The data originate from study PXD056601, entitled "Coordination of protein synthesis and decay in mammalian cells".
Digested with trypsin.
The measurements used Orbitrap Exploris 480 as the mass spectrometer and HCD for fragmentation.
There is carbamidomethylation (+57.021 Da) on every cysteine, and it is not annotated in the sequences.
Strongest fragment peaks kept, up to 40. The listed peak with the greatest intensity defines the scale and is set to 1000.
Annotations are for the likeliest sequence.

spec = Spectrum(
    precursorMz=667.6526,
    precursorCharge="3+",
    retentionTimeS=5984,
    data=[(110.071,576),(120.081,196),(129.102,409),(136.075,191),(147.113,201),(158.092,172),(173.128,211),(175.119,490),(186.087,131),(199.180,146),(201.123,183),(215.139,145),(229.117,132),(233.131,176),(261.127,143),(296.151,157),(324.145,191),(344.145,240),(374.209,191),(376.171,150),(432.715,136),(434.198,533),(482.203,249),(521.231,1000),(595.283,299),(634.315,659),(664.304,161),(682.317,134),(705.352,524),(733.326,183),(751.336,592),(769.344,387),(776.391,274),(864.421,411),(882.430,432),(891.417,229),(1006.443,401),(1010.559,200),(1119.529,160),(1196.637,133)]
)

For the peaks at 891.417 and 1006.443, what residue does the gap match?
The separation is 115.026, consistent with aspartate (D) at residue mass 115.027.

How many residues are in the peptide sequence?
The peptide is 19 residues long.

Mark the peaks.
175.119 = y1 +R, 434.198 = y4 +GSD, 521.231 = y5 +S, 634.315 = y6 +L, 705.352 = y7 +A, 776.391 = y8 +A, 891.417 = y9 +D, 1006.443 = y10 +D, 1119.529 = y11 +L, 482.203 = b4, 595.283 = b5 +L, 682.317 = b6 +S, 769.344 = b7 +S, 882.430 = b8 +I, 158.092 = y1-17, 664.304 = b6-18, 751.336 = b7-18, 376.171 = b7-18(2+), 864.421 = b8-18, 432.715 = b8-18(2+), 173.128 = LS-28 internal, 201.123 = LS internal, 229.117 = LD internal, 344.145 = LDD internal, 110.071 = H immonium

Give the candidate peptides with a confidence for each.
HSQELSSILDDAALSGSDR
Confidence in the match: 99%

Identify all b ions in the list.
b4, b5, b6, b7 and b8.

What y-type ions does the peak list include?
y1, y4, y5, y6, y7, y8, y9, y10 and y11.